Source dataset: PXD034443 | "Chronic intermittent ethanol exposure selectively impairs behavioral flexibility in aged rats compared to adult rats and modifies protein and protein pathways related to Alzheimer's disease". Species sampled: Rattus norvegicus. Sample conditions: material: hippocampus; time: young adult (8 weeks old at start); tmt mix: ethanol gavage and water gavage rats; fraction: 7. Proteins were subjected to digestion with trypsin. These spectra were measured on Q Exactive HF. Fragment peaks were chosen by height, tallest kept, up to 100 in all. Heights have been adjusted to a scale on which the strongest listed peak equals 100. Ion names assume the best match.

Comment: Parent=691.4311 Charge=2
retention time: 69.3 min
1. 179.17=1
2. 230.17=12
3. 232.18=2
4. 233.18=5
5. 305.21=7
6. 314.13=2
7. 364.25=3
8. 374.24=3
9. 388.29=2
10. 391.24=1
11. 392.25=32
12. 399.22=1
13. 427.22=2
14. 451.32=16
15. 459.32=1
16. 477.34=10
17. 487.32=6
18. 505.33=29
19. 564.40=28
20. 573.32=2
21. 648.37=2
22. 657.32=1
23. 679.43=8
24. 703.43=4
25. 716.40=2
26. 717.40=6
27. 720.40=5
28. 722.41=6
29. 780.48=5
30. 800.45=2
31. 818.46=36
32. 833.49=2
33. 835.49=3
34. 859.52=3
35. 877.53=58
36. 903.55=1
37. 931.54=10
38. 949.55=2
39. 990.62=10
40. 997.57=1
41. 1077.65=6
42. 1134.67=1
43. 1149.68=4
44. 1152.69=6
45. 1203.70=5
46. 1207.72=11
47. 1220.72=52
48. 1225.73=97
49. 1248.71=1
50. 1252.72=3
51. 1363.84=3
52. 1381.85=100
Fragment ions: 451.32: y1; 564.40: y2; 679.43: y3; 780.48: y4; 877.53: y5; 990.62: y6; 392.25: b1; 505.33: b2; 703.43: b4; 818.46: b5; 931.54: b6; 859.52: y5-H2O; 487.32: b2-H2O; 800.45: b5-H2O; 364.25: a1; 477.34: a2; 903.55: a6; 1381.85: prec; 314.13: int PTD; 427.22: int LPTD; 305.21: tag ion
ID: [TMTpro]-SLPTDLK[TMTpro], probability 99%
Mods: a TMTpro tag on the N-terminus and a TMTpro tag on K7
Chemical formula: C50[13C]14H110N10[15N]4O18
Monoisotopic mass: 1380.8474 Da
Explained intensity: 60%
Backbone bonds with an ion: 6 of 6
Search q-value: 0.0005
Residues whose order the peaks leave open: none